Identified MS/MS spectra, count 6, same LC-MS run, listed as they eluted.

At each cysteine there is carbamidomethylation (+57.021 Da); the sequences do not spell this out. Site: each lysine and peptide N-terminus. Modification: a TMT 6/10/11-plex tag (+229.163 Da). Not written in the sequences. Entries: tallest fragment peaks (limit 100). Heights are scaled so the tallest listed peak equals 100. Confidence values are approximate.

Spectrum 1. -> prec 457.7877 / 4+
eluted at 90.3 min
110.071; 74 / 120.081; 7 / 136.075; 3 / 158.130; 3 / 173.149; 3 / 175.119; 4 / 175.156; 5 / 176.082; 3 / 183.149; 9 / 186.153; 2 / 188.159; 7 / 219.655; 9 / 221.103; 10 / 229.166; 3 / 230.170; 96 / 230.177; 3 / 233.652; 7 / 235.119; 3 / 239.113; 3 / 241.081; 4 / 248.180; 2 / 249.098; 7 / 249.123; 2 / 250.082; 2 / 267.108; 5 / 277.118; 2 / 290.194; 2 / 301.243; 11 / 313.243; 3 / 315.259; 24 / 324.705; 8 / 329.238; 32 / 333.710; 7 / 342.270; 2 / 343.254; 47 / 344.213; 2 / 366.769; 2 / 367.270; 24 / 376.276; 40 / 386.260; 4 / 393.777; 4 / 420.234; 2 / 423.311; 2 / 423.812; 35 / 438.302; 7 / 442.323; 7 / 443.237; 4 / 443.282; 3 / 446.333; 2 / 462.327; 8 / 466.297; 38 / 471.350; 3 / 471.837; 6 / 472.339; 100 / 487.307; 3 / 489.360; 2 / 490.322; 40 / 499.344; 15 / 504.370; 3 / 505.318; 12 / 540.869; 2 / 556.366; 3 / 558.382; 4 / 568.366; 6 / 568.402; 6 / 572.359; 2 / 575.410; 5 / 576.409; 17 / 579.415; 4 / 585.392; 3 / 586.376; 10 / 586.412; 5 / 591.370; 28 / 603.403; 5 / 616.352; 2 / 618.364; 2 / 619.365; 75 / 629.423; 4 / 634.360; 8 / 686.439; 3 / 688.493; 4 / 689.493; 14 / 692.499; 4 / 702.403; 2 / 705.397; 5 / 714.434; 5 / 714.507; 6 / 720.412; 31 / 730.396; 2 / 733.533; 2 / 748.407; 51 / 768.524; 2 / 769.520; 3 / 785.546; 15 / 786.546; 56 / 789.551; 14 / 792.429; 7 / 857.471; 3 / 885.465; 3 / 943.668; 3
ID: IFEEHPLKK (0.99)
Identified fragments: 376.28 is y1, 733.53 is y2, 367.27 is y2^2, 423.81 is y3^2, 943.67 is y4, 472.34 is y4^2, 540.87 is y5^2, 343.25 is b1, 490.32 is b2, 619.37 is b3, 748.41 is b4, 885.47 is b5, 443.24 is b5^2, 730.40 is b4-18, 315.26 is a1, 462.33 is a2, 591.37 is a3, 720.41 is a4, 857.47 is a5, 235.12 is internal-HP, 239.11 is internal-EH-28, 249.10 is internal-EH-18, 249.12 is internal-FE-28, 267.11 is internal-EH, 277.12 is internal-FE, 471.35 is internal-LK, 568.40 is internal-PLK, 110.07 is immonium H, 120.08 is immonium F, 230.17 is tag ion

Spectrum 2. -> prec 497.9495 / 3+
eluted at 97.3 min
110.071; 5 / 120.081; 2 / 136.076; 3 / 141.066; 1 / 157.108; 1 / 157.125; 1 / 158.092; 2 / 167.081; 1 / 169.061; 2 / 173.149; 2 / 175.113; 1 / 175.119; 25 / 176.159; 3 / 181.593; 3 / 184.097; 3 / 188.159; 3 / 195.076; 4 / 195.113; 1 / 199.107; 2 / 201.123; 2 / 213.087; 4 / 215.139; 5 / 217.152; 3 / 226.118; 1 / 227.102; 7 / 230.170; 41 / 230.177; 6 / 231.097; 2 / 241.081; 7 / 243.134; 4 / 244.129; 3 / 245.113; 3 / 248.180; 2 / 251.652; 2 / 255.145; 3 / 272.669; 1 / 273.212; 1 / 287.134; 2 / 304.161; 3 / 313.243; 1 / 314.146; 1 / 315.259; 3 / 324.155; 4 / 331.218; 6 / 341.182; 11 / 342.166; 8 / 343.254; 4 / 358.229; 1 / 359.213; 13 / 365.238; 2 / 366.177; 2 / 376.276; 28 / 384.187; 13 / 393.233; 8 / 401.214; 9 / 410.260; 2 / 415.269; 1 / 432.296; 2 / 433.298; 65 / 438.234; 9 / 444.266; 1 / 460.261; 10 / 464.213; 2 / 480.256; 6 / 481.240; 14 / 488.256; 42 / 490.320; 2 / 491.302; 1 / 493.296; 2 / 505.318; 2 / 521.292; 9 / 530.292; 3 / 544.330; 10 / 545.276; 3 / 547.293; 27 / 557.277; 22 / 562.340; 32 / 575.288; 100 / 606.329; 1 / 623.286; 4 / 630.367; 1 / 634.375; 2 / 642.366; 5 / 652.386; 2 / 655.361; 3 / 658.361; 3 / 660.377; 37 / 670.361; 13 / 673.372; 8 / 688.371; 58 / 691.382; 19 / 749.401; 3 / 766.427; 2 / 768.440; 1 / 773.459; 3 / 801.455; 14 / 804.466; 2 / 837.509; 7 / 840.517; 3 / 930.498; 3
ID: EESLLEEGK (0.99)
Identified fragments: 376.28 is y1, 433.30 is y2, 217.15 is y2^2, 562.34 is y3, 691.38 is y4, 804.47 is y5, 359.21 is b1, 488.26 is b2, 575.29 is b3, 688.37 is b4, 801.46 is b5, 930.50 is b6, 544.33 is y3-18, 272.67 is y3-18^2, 673.37 is y4-18, 557.28 is b3-18, 670.36 is b4-18, 331.22 is a1, 460.26 is a2, 547.29 is a3, 660.38 is a4, 773.46 is a5, 201.12 is internal-SL, 215.14 is internal-LE-28, 243.13 is internal-LE, 230.17 is tag ion

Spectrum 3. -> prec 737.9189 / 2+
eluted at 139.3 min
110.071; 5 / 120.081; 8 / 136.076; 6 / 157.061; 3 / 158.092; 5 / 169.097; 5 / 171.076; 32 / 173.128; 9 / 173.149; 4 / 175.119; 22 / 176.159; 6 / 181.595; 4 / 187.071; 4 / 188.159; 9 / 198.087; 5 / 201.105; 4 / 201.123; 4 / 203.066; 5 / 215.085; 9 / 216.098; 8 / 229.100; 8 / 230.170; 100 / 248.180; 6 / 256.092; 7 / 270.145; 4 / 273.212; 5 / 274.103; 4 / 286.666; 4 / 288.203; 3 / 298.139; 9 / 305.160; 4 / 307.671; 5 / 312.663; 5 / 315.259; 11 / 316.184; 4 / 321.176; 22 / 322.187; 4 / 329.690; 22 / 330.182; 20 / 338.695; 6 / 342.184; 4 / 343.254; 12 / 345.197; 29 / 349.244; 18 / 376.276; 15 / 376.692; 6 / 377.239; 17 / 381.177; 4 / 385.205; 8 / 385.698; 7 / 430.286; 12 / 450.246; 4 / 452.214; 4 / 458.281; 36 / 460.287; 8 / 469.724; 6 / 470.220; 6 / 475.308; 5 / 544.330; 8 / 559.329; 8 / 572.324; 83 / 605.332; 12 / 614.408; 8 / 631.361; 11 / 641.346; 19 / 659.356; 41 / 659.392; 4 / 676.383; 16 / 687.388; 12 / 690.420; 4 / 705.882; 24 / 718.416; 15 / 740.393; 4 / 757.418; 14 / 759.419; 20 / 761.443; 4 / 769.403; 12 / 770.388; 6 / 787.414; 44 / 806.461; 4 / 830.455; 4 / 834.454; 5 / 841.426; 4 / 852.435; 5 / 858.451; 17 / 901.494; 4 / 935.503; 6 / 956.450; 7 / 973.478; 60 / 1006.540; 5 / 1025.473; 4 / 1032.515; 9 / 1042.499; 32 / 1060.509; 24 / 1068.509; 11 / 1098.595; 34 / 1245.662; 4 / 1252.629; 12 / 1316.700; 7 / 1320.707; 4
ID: FPMLPAETALR (0.90)
Identified fragments: 175.12 is y1, 288.20 is y2, 460.29 is y4, 757.42 is y7, 1098.60 is y10, 377.24 is b1, 605.33 is b3, 718.42 is b4, 158.09 is y1-17, 740.39 is y7-17, 349.24 is a1, 690.42 is a4, 120.08 is immonium F, 230.17 is tag ion

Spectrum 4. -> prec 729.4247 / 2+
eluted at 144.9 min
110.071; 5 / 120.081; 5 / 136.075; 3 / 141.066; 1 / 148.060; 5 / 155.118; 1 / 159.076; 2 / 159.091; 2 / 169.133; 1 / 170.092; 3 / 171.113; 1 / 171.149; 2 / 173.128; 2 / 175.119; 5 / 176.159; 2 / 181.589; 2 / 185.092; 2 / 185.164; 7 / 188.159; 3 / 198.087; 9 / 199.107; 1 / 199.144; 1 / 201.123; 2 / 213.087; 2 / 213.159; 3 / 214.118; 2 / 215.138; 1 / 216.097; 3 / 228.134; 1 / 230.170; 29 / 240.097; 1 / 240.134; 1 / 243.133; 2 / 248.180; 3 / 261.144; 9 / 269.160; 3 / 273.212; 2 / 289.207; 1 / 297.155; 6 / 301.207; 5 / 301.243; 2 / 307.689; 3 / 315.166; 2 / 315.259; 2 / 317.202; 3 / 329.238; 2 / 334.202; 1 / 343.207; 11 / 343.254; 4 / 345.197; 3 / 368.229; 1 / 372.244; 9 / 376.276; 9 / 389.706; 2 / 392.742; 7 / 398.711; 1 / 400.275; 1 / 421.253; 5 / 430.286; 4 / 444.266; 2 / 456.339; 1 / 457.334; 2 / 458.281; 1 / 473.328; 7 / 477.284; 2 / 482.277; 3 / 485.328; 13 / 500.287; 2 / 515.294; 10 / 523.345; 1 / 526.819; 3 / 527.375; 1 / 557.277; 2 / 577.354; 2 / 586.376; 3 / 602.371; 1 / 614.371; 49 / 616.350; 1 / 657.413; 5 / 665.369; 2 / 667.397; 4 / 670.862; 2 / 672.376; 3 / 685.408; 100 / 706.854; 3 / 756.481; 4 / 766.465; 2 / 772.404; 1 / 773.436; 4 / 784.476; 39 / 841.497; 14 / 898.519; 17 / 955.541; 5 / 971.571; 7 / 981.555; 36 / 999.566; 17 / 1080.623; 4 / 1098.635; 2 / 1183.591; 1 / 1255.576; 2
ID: AALEAVGGTVVLE (0.99)
Identified fragments: 148.06 is y1, 261.14 is y2, 773.44 is y8, 301.21 is b1, 372.24 is b2, 485.33 is b3, 614.37 is b4, 685.41 is b5, 784.48 is b6, 841.50 is b7, 898.52 is b8, 999.57 is b9, 1098.64 is b10, 243.13 is y2-18, 667.40 is b5-18, 766.47 is b6-18, 981.56 is b9-18, 1080.62 is b10-18, 273.21 is a1, 457.33 is a3, 586.38 is a4, 657.41 is a5, 756.48 is a6, 971.57 is a9, 141.07 is internal-GT-18, 159.08 is internal-GT, 171.11 is internal-AV, 171.15 is internal-VV-28, 173.13 is internal-TV-28, 185.16 is internal-VL-28, 198.09 is internal-GGT-18, 199.14 is internal-VV, 201.12 is internal-TV, 213.16 is internal-VL, 214.12 is internal-VGG, 216.10 is internal-GGT, 228.13 is internal-AVG, 315.17 is internal-VGGT, 230.17 is tag ion

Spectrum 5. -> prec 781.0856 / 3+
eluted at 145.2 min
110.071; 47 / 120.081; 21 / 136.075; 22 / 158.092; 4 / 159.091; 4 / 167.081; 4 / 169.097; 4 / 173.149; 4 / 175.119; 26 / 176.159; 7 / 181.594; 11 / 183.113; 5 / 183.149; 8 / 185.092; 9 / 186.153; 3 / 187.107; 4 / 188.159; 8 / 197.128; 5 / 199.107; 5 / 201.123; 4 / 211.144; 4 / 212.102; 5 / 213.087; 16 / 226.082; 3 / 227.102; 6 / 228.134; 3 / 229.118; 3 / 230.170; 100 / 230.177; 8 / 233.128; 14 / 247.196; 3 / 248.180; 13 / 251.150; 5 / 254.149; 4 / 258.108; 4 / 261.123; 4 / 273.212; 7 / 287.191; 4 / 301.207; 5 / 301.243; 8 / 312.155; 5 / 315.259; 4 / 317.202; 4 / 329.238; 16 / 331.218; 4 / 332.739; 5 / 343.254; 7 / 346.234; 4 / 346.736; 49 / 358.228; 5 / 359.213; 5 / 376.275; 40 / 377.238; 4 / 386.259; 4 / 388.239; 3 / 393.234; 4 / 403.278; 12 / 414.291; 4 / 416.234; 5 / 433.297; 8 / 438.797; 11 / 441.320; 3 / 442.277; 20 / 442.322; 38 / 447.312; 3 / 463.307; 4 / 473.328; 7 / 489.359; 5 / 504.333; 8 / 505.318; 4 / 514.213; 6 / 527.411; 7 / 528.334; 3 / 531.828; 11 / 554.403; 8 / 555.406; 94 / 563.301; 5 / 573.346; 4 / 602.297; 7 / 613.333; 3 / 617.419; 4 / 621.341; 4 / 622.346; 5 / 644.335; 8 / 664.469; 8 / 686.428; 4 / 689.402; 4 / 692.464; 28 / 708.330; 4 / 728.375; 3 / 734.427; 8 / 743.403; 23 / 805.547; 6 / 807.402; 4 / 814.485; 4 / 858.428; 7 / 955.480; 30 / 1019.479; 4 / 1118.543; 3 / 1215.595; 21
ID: VLLHLAADPYPDVSDLAM(+15.99)R (0.99)
Identified fragments: 175.12 is y1, 708.33 is y6, 807.40 is y7, 1019.48 is y9, 329.24 is b1, 442.32 is b2, 555.41 is b3, 692.46 is b4, 346.74 is b4^2, 805.55 is b5, 403.28 is b5^2, 438.80 is b6^2, 531.83 is b8^2, 158.09 is y1-17, 442.28 is y4-64, 644.34 is y6-64, 743.40 is y7-64, 858.43 is y8-64, 955.48 is y9-64, 1118.54 is y10-64, 1215.60 is y11-64, 301.24 is a1, 527.41 is a3, 664.47 is a4, 258.11 is internal-AAD, 312.16 is internal-PDV, 514.21 is internal-PDVSD, 110.07 is immonium H, 136.08 is immonium Y, 230.17 is tag ion

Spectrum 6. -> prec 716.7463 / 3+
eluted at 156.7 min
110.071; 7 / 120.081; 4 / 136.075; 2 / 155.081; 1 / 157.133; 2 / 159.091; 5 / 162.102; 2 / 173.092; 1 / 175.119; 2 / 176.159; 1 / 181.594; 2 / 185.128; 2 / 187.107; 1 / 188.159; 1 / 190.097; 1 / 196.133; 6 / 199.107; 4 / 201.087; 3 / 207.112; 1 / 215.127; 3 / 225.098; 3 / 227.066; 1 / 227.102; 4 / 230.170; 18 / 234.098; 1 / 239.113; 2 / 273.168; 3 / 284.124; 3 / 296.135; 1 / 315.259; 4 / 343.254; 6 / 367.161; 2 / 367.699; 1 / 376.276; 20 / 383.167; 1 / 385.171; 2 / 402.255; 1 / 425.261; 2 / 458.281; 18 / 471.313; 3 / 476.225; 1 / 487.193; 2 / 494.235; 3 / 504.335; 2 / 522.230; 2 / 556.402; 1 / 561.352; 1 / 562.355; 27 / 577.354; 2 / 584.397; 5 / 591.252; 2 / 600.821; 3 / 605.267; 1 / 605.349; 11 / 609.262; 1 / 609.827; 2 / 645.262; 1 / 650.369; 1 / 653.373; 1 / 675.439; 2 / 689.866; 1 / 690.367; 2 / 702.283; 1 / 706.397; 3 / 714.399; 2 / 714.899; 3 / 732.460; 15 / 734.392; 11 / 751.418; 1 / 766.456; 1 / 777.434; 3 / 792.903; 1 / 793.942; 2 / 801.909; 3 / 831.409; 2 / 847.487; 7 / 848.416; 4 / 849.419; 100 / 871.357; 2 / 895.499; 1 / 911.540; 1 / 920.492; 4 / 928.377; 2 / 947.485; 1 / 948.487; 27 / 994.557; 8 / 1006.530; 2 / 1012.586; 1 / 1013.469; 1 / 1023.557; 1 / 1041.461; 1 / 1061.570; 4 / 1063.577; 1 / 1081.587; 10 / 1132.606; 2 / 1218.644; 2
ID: LQLPTETLQELLDLHR (0.90)
Identified fragments: 175.12 is y1, 425.26 is y3, 653.37 is y5, 766.46 is y6, 895.50 is y7, 1023.56 is y8, 734.39 is y12^2, 343.25 is b1, 471.31 is b2, 584.40 is b3, 911.54 is b6, 1012.59 is b7, 1006.53 is y8-17, 315.26 is a1, 556.40 is a3, 110.07 is immonium H, 230.17 is tag ion
Likely also present: IDFEDVIAEPEGTHSFDGIWK, 4+, precursor 716.62. Ions: 376.28 is y1, 458.28 is b2, 562.36 is y2, 605.35 is b3, 675.44 is y3, 732.46 is y4, 847.49 is y5, 849.42 is b5, 948.49 is b6, 994.56 is y6, 1061.57 is b7, 1081.59 is y7, 1132.61 is b8, 1218.64 is y8

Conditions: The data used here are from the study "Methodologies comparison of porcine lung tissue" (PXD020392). The biological source of the sample is Sus scrofa domesticus. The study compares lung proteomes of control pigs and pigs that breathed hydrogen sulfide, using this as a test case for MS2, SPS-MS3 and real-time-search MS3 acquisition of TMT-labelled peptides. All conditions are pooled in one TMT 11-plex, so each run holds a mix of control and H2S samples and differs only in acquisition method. Sample details: material: lung tissue; tmt mix: control and hydrogen sulfide inhalation lung samples; fraction: fraction 4. The protein sample was treated with trypsin for digestion. Spectra were acquired by HCD fragmentation; the instrument was Orbitrap Fusion Lumos.